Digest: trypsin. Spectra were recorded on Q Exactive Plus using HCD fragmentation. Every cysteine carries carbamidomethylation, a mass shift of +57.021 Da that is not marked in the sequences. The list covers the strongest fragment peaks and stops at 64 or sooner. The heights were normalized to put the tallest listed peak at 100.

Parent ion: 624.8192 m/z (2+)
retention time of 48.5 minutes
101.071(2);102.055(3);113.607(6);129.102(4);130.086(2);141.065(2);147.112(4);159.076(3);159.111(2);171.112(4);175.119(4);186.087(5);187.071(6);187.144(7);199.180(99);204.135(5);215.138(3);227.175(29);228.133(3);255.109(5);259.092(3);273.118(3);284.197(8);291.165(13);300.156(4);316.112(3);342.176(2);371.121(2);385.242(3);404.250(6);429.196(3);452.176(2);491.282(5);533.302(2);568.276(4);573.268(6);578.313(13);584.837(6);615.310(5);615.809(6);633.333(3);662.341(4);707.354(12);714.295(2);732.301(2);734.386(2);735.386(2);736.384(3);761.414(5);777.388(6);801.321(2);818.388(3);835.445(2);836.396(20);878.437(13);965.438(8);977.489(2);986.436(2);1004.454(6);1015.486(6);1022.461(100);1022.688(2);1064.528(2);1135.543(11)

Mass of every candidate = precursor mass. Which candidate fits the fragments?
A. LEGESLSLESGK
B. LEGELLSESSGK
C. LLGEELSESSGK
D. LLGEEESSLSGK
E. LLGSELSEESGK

D, LLGEEESSLSGK. Per candidate, the matched b and y ions number 8 for A, 8 for B, 11 for C, 14 for D and 9 for E.

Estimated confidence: confident, 99%
Peak identities:
imm(E)	102.055
y1-H2O	129.102
y1-NH3	130.086
y1	147.112
internal-GE-CO	159.076
internal-LG	171.112
internal-GE	187.071
a2	199.180
y2	204.135
b2	227.175
internal-EE	259.092
b3	284.197
y3	291.165
internal-LGE	300.156
internal-GEE	316.112
y4	404.250
internal-LGEE	429.196
y5	491.282
y11²⁺	568.276
y6	578.313
parent-H2O²⁺	615.809
y7	707.354
y8-H2O	818.388
y8	836.396
y9	965.438
y10-H2O	1004.454
y10	1022.461
y11	1135.543